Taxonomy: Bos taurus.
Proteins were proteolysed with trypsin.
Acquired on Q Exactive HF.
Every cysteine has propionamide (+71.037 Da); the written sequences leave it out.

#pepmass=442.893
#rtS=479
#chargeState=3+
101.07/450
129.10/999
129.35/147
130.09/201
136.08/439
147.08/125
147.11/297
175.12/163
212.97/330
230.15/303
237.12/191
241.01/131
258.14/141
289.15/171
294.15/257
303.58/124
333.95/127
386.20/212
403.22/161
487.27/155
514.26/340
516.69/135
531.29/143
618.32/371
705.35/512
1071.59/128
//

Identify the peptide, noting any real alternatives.
TKYTQSSQQQK
How sure: 0.99

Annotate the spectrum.
101.07  immonium Q
129.10  y1-H2O+
130.09  y1-NH3+
136.08  immonium Y
147.11  y1+
230.15  b2+
258.14  y2-NH3+
386.20  y3-NH3+
403.22  y3+
514.26  y4-NH3+
531.29  y4+
618.32  y5+
705.35  y6+